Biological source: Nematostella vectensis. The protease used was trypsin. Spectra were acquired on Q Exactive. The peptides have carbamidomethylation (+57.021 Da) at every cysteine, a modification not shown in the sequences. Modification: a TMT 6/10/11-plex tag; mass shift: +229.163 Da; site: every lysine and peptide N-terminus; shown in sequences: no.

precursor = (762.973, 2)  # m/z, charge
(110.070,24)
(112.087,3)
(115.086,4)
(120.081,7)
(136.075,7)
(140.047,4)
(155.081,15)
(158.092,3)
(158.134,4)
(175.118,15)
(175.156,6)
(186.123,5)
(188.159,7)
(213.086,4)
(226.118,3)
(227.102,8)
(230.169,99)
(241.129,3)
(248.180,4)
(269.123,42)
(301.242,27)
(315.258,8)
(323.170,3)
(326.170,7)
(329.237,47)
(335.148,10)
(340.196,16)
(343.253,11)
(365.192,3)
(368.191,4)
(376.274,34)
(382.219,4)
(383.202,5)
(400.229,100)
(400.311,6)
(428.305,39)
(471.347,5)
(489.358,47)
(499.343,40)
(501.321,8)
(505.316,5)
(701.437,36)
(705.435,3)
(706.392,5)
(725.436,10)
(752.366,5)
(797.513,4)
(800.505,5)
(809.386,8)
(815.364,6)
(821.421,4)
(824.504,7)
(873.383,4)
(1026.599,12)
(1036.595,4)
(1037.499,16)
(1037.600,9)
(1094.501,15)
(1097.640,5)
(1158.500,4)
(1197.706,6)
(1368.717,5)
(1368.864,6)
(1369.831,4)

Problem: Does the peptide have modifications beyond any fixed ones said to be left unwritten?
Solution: No, none.

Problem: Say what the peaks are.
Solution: {"y1": 376.274, "y2": 489.358, "y4": 701.437, "y5": 800.505, "y7": 1026.599, "y8": 1097.640, "b1": 329.237, "b2": 428.305, "b3": 499.343, "b5": 725.436, "b6": 824.504, "a1": 301.242, "a2": 400.311, "a3": 471.347, "internal-PEV": 326.170, "tag ion": 230.169}

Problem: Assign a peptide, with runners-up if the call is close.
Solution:
1. VVAPEVPDIK - 0.99

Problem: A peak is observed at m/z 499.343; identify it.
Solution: You are looking at b3 at m/z 499.343, which corresponds to the first 3 residues (VVA), charge 1+.

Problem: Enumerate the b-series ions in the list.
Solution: b1, b2, b3, b5 and b6.